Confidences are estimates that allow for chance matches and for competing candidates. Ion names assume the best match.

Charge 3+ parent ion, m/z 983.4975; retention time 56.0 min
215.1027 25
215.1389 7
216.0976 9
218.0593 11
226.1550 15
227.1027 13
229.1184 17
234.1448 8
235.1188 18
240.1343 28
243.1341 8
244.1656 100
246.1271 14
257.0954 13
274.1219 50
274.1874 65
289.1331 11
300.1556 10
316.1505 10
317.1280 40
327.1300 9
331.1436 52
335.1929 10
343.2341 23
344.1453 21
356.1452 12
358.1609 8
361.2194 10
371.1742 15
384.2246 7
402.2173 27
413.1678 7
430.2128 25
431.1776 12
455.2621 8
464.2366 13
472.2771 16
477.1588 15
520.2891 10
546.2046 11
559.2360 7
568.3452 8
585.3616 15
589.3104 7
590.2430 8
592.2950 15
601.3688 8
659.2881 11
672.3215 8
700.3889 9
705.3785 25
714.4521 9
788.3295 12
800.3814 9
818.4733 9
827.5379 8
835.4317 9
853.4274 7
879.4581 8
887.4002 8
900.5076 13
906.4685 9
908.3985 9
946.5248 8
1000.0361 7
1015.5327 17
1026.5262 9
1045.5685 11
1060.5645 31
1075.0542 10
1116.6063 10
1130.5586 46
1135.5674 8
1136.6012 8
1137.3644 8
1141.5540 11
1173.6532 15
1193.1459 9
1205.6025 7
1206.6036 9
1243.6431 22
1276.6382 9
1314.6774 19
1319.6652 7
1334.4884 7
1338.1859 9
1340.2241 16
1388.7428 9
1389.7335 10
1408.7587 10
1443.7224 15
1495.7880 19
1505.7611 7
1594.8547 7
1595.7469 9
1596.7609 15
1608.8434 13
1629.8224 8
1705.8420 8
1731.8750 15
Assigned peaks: [(226.1550, "y_2-18"), (244.1656, "y_2"), (246.1271, "a_2"), (274.1219, "b_2"), (300.1556, "internal VEA"), (316.1505, "internal SVE"), (317.1280, "internal C[+57.0215]GV"), (331.1436, "b_3"), (343.2341, "y_3"), (344.1453, "internal IDD"), (358.1609, "internal DIE"), (371.1742, "internal C[+57.0215]PI"), (402.2173, "a_4"), (430.2128, "b_4"), (431.1776, "internal IDDS"), (472.2771, "y_4"), (477.1588, "internal C[+57.0215]GVC[+57.0215]"), (520.2891, "internal PHTLA"), (585.3616, "y_5"), (590.2430, "b_5"), (700.3889, "y_6"), (800.3814, "b_7"), (853.4274, "b_16(2+)"), (900.5076, "y_8"), (1015.5327, "y_9"), (1026.5262, "y_19(2+)"), (1075.0542, "y_20(2+)"), (1130.5586, "y_10"), (1243.6431, "y_11"), (1314.6774, "y_12"), (1319.6652, "b_12"), (1338.1859, "y_25(2+)"), (1443.7224, "y_13"), (1505.7611, "b_14"), (1629.8224, "y_15"), (1705.8420, "b_16")]
Putative IDs:
- IC[+57.0215]GVC[+57.0215]PIPHTLASVEAIDDSLDIEVPK (prob. 0.99)
Share of listed intensity explained: 48%
Backbone bonds with an ion: 18 of 26
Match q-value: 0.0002
From protein: Coenzyme F420 hydrogenase subunit alpha (frhA, P19496)
Location: 62-88
Species: Methanothermobacter thermautotrophicus
Residues whose order the peaks leave open: I1-C2, P6-I7, H9-A12, S13-V14, S20-L21, P26-K27

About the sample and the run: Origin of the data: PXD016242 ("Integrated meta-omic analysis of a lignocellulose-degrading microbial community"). Experimental condition: organism: SEM1b microbial consortium (Ruminiclostridium thermocellum, Coprothermobacter proteolyticus, Methanothermobacter thermautotrophicus and others); material: cells from culture; medium: spruce cellulose medium; time: 23 h. Digestion: trypsin. These are HCD spectra acquired on Q Exactive.